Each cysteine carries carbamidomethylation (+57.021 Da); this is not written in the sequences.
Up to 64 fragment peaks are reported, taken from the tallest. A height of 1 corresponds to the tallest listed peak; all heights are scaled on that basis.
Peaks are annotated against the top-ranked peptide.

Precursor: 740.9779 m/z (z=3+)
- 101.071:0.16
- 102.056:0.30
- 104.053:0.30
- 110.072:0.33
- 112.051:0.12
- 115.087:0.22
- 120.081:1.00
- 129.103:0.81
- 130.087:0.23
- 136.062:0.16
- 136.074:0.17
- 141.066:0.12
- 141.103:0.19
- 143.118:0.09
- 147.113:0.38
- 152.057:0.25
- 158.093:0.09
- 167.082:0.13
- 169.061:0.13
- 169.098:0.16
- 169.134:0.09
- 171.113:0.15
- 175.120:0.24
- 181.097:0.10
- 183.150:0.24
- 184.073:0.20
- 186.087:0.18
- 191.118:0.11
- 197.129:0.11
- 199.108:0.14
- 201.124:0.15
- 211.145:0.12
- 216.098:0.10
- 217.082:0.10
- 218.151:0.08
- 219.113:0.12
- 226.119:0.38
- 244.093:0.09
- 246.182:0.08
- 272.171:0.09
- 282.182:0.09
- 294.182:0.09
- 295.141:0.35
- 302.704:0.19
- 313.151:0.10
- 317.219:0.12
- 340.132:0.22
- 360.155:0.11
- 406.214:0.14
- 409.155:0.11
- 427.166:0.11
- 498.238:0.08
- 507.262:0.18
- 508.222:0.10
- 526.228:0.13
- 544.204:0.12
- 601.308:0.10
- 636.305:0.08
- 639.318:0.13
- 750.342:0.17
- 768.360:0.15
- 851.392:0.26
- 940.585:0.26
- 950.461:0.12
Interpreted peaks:
- y1 +K, 147.113
- y2 +V, 246.182
- y3 +C, 406.214
- y4 +T, 507.262
- y5 +E, 636.305
- y6 +N, 750.342
- y7 +T, 851.392
- y8 +V, 950.461
- b2 +AN, 186.087
- y1-H2O, 129.103
- y1-NH3, 130.087
- b2-NH3, 169.061
- a2, 158.093
- internal PFD, 360.155
- imm E, 102.056
- imm M, 104.053
- imm F, 120.081
Best candidate: ANPFDS[Phospho]DIEAMVTNETCVK, 0.99
Chemical formula: C89H142N23O37PS2
Calculated monoisotopic mass: 2219.9116 Da
Precursor mass error: +0.1 ppm
Share of listed intensity explained: 39%
Cleavages seen: 9 of 18
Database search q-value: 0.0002
Taxon: Neurospora crassa
Order not fixed by the main ion series: A1-N2, P3-M11

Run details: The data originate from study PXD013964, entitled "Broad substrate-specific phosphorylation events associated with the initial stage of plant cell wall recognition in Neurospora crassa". The sample comes from Neurospora crassa. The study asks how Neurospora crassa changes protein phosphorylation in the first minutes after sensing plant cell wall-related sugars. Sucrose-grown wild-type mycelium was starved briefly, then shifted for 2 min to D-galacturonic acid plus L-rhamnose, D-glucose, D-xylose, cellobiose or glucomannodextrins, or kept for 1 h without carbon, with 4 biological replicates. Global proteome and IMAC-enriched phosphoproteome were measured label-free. The sample: strain: FGSC 2489; genotype: wild type; medium: Vogel's salts, pre-grown on 2% sucrose; treatment: D-galacturonic acid + L-rhamnose; dose: 1 mM each; time: 2 minute; extract: IMAC phosphopeptide enrichment. Cleavage enzyme: trypsin. MS used: Q Exactive.